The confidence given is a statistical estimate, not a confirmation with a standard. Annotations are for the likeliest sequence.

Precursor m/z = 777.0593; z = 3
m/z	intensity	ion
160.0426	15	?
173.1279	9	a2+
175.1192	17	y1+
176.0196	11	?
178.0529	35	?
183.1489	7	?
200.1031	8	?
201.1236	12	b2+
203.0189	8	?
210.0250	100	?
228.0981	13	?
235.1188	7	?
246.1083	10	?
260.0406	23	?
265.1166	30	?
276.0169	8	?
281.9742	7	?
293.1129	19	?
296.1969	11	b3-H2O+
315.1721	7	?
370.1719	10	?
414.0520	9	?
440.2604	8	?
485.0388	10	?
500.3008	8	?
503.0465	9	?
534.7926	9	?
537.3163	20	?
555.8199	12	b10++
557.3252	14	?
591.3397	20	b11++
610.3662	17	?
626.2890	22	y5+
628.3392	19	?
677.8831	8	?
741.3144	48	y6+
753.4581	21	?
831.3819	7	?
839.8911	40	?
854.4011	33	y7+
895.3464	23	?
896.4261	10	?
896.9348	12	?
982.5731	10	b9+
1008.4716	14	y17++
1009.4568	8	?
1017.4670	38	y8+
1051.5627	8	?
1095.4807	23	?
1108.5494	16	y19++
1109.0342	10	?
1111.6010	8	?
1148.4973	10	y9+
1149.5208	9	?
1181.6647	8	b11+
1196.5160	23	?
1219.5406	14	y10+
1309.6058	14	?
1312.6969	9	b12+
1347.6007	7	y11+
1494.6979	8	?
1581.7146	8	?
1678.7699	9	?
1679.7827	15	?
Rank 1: ISLLQREAAQAMYIDSYNSR, probability 0.99
Chemical formula: C100H161N29O33S
Calculated mass: 2328.1532 Da
Error: +1.2 ppm
Explained intensity: 31%
Source protein: NADH dehydrogenase [ubiquinone] 1 alpha subcomplex assembly factor 3 (NDUFAF3, Q9BU61)
Location: 47-66
Measured neutral mass: 2328.156 Da

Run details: The study covers Homo sapiens and Mus musculus. Protease: trypsin. The measurements were made on Q Exactive.